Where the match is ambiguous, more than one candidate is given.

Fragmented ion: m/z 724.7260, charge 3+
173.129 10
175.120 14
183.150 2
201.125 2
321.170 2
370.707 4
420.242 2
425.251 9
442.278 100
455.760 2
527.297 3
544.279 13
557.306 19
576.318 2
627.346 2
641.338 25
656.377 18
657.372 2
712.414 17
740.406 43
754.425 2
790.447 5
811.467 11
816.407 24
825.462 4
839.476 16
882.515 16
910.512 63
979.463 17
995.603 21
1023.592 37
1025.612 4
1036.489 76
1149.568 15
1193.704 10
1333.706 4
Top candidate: LRQENVVALLGYC(cam)VDGPLR
Match probability: 0.99
Molecular formula: C95H158N28O28S
Calculated mass: 2171.1521 Da
Explained intensity: 91%
Cleavages seen: 13 of 18
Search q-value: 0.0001
Precursor neutral mass: 2171.156 Da
Order not fixed by the main ion series: L1-E4, G16-L18
Labelled peaks:
442.278 → y4
1036.489 → y9
910.512 → b8
740.406 → b6
1023.592 → b9
641.338 → b5
816.407 → y7
995.603 → a9
557.306 → y5
656.377 → y6
712.414 → a6
979.463 → y8
839.476 → b7
882.515 → a8
1149.568 → y10
175.120 → y1
1193.704 → b11
425.251 → y4-NH3
370.707 → b6²⁺
1333.706 → y12
527.297 → b4
455.760 → b8²⁺
321.170 → b5²⁺
420.242 → b7²⁺

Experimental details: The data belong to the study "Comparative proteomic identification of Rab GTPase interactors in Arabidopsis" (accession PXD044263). Organism: Arabidopsis thaliana. Conditions of this sample: strain: Col-0; material: roots; treatment: naphthyl acetic acid; dose: 5 µM; time: 3 days after treatment (17 days growth); medium: 0.3x Murashige and Skoog, 1% sucrose, liquid; extract: anti-GFP co-immunoprecipitation of crosslinked microsomes. Digestion: trypsin. The experiment used Q Exactive as its mass spectrometer.